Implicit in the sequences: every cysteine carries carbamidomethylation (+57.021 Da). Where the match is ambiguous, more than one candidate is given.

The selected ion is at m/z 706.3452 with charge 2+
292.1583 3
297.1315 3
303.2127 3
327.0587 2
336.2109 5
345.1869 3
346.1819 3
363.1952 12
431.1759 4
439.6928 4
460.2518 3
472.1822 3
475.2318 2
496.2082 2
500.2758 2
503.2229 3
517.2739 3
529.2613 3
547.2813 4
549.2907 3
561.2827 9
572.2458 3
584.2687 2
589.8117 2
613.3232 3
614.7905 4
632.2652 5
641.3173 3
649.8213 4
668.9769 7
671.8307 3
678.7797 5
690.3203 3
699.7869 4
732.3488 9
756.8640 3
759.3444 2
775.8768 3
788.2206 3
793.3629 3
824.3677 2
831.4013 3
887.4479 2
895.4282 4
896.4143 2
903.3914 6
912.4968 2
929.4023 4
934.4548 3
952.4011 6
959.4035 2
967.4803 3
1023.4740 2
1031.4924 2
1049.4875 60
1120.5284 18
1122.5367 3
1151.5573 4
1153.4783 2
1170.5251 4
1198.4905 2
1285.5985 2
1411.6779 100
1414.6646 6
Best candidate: KYAPGYNAEVGDK - 99%
PTMs: none
Monoisotopic mass: 1410.6779 Da
Explained intensity: 57%
Backbone bonds with an ion: 6 of 12
Protein match: NADH dehydrogenase [ubiquinone] 1 alpha subcomplex subunit 10, mitochondrial (Ndufa10, Q99LC3)
Measured neutral mass: 1410.676 Da
Stretches of unproven order: K1-Y2, N7-A8, E9-K13
Assignments: 345.1869 b3-H2O | 346.1819 b3-NH3 | 439.6928 y8-NH3^2+ | 460.2518 b4 | 503.2229 int(PGYNA) | 517.2739 b5 | 529.2613 y5-H2O | 547.2813 y5 | 632.2652 int(PGYNAE) | 732.3488 y7 | 895.4282 y8 | 1031.4924 y10-H2O | 1049.4875 y10 | 1120.5284 y11 | 1411.6779 precursor

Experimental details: Organism: Mus musculus. Recorded for this sample: material: sperm from caudal epididymis; time: 8 weeks old; multiplexed genotypes: Tmem232 knockout and wild type. Enzyme: trypsin. Note that the instrument was timsTOF Pro. Note that fragments of known charge are reported as if singly charged.